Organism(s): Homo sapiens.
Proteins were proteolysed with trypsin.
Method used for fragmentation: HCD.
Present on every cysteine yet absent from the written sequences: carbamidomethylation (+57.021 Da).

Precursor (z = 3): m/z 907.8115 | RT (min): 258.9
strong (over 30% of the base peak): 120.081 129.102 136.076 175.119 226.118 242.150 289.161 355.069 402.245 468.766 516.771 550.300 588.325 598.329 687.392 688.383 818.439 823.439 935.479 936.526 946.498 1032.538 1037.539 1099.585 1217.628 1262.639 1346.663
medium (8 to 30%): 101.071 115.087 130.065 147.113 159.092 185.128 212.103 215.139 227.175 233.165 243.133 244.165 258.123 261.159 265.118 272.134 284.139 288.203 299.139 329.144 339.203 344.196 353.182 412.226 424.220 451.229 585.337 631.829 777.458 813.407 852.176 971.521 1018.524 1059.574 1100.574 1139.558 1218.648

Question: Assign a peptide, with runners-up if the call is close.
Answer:
  RAEQLPQIYYIEGTLQMVWINR, probability 99%

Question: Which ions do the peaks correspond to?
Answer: y1 at 175.119; y2 at 289.161; y3 at 402.245; y4 at 588.325; y5 at 687.392; y5^2 at 344.196; y6 at 818.439; y7 at 946.498; y8 at 1059.574; y10 at 1217.628; b5 at 598.329; b7 at 823.439; b7^2 at 412.226; b8 at 936.526; b8^2 at 468.766; b9 at 1099.585; b9^2 at 550.300; b10 at 1262.639; b10^2 at 631.829; y2-NH3 at 272.134; internal-TL at 215.139; internal-PQ at 226.118; internal-QL at 242.150; internal-IE at 243.133; internal-AEQ at 329.144; internal-QLP at 339.203; imm. Q at 101.071; imm. Y at 136.076; imm. W at 159.092

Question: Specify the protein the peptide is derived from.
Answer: Zona pellucida-binding protein 1 (ZPBP, Q9BS86), residues 280 to 301.

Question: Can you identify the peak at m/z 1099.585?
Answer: m/z 1099.585 = b9; the first 9 residues (RAEQLPQIY), charge 1+.